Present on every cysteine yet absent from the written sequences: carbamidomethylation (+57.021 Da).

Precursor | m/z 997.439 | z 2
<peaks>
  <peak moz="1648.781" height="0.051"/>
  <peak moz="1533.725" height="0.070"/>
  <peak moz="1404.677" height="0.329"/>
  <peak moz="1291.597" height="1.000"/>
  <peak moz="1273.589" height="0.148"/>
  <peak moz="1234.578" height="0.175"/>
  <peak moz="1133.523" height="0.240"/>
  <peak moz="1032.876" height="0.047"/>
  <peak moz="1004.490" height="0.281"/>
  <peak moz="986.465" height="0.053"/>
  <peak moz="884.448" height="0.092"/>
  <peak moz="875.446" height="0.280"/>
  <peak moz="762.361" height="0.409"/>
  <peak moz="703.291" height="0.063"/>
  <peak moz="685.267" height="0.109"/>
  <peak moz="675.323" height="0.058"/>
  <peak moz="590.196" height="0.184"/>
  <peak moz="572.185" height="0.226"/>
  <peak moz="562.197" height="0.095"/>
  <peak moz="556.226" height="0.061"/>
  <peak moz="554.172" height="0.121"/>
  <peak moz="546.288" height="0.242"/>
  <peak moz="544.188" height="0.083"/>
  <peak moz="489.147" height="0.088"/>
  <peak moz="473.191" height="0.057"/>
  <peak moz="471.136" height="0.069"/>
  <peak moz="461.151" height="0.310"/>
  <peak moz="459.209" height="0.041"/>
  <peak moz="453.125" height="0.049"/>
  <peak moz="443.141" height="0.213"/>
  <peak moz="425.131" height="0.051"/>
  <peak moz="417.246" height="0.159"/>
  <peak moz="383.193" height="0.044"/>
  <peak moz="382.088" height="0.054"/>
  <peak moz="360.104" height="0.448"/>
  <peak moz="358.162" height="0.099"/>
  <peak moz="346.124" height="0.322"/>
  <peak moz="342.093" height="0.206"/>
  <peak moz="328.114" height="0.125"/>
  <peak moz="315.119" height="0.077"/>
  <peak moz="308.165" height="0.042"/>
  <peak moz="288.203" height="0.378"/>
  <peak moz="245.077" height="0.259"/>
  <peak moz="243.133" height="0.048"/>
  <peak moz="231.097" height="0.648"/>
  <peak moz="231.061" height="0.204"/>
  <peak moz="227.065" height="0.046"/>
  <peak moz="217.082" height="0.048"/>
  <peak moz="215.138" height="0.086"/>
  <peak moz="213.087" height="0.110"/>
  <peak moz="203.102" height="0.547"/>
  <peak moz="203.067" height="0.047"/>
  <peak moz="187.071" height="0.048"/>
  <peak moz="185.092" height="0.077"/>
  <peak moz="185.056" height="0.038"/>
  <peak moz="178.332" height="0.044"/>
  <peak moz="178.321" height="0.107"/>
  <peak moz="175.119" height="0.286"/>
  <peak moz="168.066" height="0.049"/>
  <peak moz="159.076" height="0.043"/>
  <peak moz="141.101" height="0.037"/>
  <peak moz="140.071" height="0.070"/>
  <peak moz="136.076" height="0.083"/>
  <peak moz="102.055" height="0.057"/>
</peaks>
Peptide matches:
  TEDDELGTEELSEEELR - 0.99
Backbone bonds with an ion: 14 of 16; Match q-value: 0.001; Organism: Xenopus laevis; Order not shown by the fragments: T1-E2, S12-E13
Identified fragments: 1291.597 = y11, 231.097 = b2, 203.102 = a2, 360.104 = int. EDD, 762.361 = y6, 288.203 = y2, 1404.677 = y12, 346.124 = b3, 461.151 = b4, 175.119 = y1, 1004.490 = y8, 875.446 = y7, 245.077 = int. ED, 546.288 = y4, 1133.523 = y9, 572.185 = b5-18, 443.141 = b4-18, 342.093 = int. EDD-18, 231.061 = int. DD, 590.196 = b5, 1234.578 = y10, 417.246 = y3, 1273.589 = y11-18, 328.114 = b3-18, 213.087 = b2-18, 685.267 = b6-18, 358.162 = int. DEL, 562.197 = a5, 489.147 = int. EDDE, 215.138 = int. EL-28, 1533.725 = y13, 102.055 = imm. E, 243.133 = int. EL, 217.082 = int. SE, 203.067 = int. DD-28, 227.065 = int. ED-18, 159.076 = int. GT, 459.209 = int. EELS

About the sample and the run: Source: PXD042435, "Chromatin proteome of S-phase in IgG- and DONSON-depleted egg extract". The sample under study is from Xenopus laevis. Sample conditions: material: egg extract replicating chromatin; fraction: band 06. The digestion used trypsin. The peptides were measured on Orbitrap Fusion Lumos.